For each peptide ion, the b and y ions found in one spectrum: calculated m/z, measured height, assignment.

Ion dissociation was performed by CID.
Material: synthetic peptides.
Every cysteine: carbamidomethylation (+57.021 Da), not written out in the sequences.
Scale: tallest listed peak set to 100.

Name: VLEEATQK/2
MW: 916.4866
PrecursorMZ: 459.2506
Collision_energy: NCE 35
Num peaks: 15
147.11 2 y1
213.16 33 b2
275.17 4 y2
342.20 8 b3
353.17 3 y6²⁺
376.22 11 y3
409.72 6 y7²⁺
447.26 12 y4
471.24 4 b4
542.28 7 b5
576.30 19 y5
643.33 3 b6
705.34 100 y6
771.39 4 b7
818.43 6 y7

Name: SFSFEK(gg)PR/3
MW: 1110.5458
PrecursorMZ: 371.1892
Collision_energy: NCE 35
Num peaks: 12
136.59 2 y2²⁺
175.12 2 y1
235.11 27 b2
257.66 8 y3²⁺
272.17 24 y2
322.14 5 b3
395.71 7 y5²⁺
420.70 5 b6²⁺
439.23 100 y6²⁺
512.76 5 y7²⁺
514.31 6 y3
643.35 9 y4

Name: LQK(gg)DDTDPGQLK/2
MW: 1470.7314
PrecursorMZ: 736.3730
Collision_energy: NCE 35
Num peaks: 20
242.15 2 b2
260.20 2 y2
445.28 1 y4
484.29 7 b3
542.33 100 y5
599.31 5 b4
606.78 3 b10²⁺
615.80 23 y10²⁺
657.36 4 y6
663.32 2 b11²⁺
679.83 12 y11²⁺
714.34 13 b5
758.40 4 y7
815.39 2 b6
873.43 5 y8
930.42 64 b7
988.46 11 y9
1212.55 3 b10
1230.60 10 y10
1325.63 2 b11

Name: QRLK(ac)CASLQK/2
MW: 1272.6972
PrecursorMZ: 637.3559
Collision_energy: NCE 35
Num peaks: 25
275.17 13 y2
285.17 7 b2
353.68 3 y6²⁺
364.70 5 b5²⁺
388.26 12 y3
398.25 6 b3
400.22 5 b6²⁺
438.73 2 y7²⁺
443.73 12 b7²⁺
475.29 17 y4
495.28 2 y8²⁺
500.27 12 b8²⁺
546.32 13 y5
564.30 22 b9²⁺
568.36 24 b4
573.33 20 y9²⁺
706.36 17 y6
728.39 10 b5
799.42 30 b6
876.46 5 y7
886.46 38 b7
989.54 15 y8
999.54 100 b8
1127.60 77 b9
1145.65 20 y9

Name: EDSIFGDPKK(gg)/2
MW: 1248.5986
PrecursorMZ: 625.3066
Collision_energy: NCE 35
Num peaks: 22
245.08 3 b2
261.16 3 y1
329.68 3 y5²⁺
332.11 8 b3
389.25 2 y2
403.21 3 y6²⁺
445.19 10 b4
459.76 6 y7²⁺
486.30 84 y3
503.27 14 y8²⁺
560.79 6 y9²⁺
592.26 12 b5
601.33 16 y4
649.28 2 b6
658.35 81 y5
764.31 22 b7
805.42 100 y6
861.36 3 b8
918.50 7 y7
989.46 2 b9
1005.54 10 y8
1120.56 1 y9

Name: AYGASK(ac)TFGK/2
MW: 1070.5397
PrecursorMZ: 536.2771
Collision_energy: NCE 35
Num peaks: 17
204.13 4 y2
235.11 20 b2
292.13 14 b3
351.20 7 y3
363.17 10 b4
419.23 9 y8²⁺
450.20 4 b5
452.25 8 y4
500.76 13 y9²⁺
620.30 4 b6
622.36 10 y5
709.39 37 y6
721.35 4 b7
780.43 10 y7
837.45 100 y8
868.42 4 b8
925.44 6 b9

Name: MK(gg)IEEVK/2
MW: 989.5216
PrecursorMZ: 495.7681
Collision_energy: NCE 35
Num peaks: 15
147.11 8 y1
246.18 53 y2
308.66 1 b4²⁺
373.18 6 b5²⁺
374.19 29 b2
375.22 14 y3
422.72 2 b6²⁺
430.25 22 y6²⁺
487.27 68 b3
504.27 14 y4
616.31 10 b4
617.35 100 y5
745.35 97 b5
844.42 21 b6
859.49 11 y6

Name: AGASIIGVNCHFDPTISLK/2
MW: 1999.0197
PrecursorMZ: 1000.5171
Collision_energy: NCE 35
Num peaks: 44
347.23 10 y3
400.22 2 b5
460.31 6 y4
513.30 6 b6
529.29 3 y9²⁺
540.77 2 b11²⁺
570.32 3 b7
609.30 4 y10²⁺
614.30 2 b12²⁺
658.41 69 y6
666.32 5 y11²⁺
669.39 7 b8
671.81 4 b13²⁺
715.86 6 y12²⁺
720.34 3 b14²⁺
744.37 17 y13²⁺
770.86 2 b15²⁺
773.44 18 y7
783.44 7 b9
800.91 28 y14²⁺
827.41 15 b16²⁺
857.45 30 y15²⁺
870.92 11 b17²⁺
900.97 24 y16²⁺
920.51 19 y8
927.46 13 b18²⁺
936.49 34 y17²⁺
943.47 27 b10
965.00 7 y18²⁺
1057.57 14 y9
1080.53 13 b11
1217.60 15 y10
1227.59 14 b12
1331.64 41 y11
1342.62 100 b13
1430.71 16 y12
1439.67 2 b14
1487.73 48 y13
1540.72 5 b15
1600.82 9 y14
1653.81 15 b16
1740.84 3 b17
1853.92 2 b18
1871.97 1 y17

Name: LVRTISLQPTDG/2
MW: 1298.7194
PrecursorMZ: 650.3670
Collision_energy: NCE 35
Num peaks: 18
292.11 1 y3
369.26 2 b3
389.17 53 y4
456.29 1 b8²⁺
470.31 1 b4
517.23 14 y5
544.29 3 y10²⁺
555.34 6 b10²⁺
583.39 12 b5
593.82 5 y11²⁺
612.85 15 b11²⁺
630.31 3 y6
670.42 3 b6
717.34 6 y7
783.51 22 b7
911.57 100 b8
931.47 2 y9
1087.57 2 y10